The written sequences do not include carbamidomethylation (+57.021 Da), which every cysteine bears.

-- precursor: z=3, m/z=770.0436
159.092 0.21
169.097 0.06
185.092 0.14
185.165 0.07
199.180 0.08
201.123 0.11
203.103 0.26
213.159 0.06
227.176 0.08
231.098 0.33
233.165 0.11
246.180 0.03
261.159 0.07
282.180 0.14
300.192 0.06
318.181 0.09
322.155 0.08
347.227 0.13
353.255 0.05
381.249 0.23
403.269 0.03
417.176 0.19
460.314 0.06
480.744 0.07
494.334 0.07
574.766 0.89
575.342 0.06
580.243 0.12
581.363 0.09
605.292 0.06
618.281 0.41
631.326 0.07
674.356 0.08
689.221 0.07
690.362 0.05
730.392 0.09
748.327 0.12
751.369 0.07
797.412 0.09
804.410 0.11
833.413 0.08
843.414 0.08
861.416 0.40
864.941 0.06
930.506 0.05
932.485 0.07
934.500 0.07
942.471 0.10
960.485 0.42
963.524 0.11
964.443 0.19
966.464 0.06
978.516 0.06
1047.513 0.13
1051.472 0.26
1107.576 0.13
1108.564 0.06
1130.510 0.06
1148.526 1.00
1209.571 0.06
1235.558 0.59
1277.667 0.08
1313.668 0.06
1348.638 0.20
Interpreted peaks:
246.180 → y2
347.227 → y3
460.314 → y4
575.342 → y5
690.362 → y6
804.410 → y7
964.443 → y8
1051.472 → y9
1148.526 → y10
574.766 → y10(2+)
1235.558 → y11
618.281 → y11(2+)
1348.638 → y12
864.941 → y16(2+)
231.098 → b2
417.176 → b3
580.243 → b4
748.327 → b6
861.416 → b7
960.485 → b8
1130.510 → y10-H2O
843.414 → b7-H2O
942.471 → b8-H2O
203.103 → a2
833.413 → a7
932.485 → a8
169.097 → int. PA
185.092 → int. SP
185.165 → int. LV-CO
201.123 → int. IS
213.159 → int. LV
282.180 → int. PAL
300.192 → int. VIS
381.249 → int. PALV
494.334 → int. PALVI
581.363 → int. PALVIS
689.221 → int. PSCNDD
159.092 → imm W
Best match: TEWYPALVISPSCNDDITVK
How sure: 0.99
Elemental formula: C103H158N24O34S; Mass error: -0.1 ppm; Explained intensity: 79%; Bond coverage: 16 of 19; From protein: AT-rich interactive domain-containing protein 4A (ARID4A, P29374); Residues: 188-207; Taxon: Homo sapiens; Neutral mass: 2307.109 Da

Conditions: The sample was prepared from Homo sapiens. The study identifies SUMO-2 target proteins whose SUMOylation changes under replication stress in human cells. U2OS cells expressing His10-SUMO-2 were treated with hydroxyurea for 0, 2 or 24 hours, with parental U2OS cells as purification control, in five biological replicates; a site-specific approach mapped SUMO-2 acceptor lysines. Sample details: strain: U2OS; treatment: hydroxyurea; time: 2 h; extract: His10-SUMO-2 conjugate purification (denaturing). Enzyme: trypsin. Fragmentation used: HCD.